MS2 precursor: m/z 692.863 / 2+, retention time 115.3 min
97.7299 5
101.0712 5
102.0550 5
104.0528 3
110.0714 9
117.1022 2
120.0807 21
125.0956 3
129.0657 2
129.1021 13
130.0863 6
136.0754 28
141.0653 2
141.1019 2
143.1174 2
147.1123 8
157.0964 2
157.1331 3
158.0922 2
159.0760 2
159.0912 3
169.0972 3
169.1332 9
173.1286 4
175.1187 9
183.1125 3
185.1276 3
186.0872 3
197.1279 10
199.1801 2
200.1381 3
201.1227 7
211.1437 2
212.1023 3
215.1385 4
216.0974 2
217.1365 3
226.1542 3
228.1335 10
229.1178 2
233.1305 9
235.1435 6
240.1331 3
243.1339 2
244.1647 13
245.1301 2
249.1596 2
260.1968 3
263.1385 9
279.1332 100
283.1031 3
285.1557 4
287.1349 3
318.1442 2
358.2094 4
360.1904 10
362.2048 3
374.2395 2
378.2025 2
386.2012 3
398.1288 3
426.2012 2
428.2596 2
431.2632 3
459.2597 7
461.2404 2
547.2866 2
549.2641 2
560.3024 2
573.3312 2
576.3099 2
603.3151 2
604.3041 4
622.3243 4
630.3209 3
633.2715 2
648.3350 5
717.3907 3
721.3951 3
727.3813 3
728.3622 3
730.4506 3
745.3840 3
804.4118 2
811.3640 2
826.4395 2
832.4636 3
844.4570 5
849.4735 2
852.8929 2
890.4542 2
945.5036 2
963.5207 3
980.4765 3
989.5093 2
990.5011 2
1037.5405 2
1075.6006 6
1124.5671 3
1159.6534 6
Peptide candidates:
  YVVGQTPVYVPY, probability 0.99
Modifications: none; Molecular formula: C68H97N13O18; Explained intensity: 42%; Backbone bonds with an ion: 8 of 11; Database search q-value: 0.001; Protein's organism: Mus musculus; Termini: one end was not made by the enzyme; Order not fixed by the main ion series: Y1-V2, G4-Q5, P11-Y12
Labelled peaks:
m/z 101.0712: imm Q
m/z 136.0754: imm Y
m/z 235.1435: a2
m/z 245.1301: b2-H2O
m/z 263.1385: b2
m/z 279.1332: y2
m/z 285.1557: int. VGQ
m/z 287.1349: int. GQT
m/z 360.1904: y3-H2O
m/z 362.2048: b3
m/z 378.2025: y3
m/z 386.2012: int. VGQT
m/z 459.2597: int. PVYV
m/z 461.2404: int. TPVY
m/z 547.2866: b5
m/z 630.3209: b6-H2O
m/z 648.3350: b6
m/z 717.3907: a7
m/z 727.3813: b7-H2O
m/z 728.3622: b7-NH3
m/z 745.3840: b7
m/z 826.4395: b8-H2O
m/z 844.4570: b8
m/z 989.5093: b9-H2O
m/z 990.5011: b9-NH3

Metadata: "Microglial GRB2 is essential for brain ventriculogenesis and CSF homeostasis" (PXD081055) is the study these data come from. The sample material stems from Mus musculus. Experimental condition: material: whole brain; genotype: wild type (Grb2 fl/fl control). The digest was prepared with trypsin. Acquisition details: instrument Q Exactive Plus, fragmentation HCD.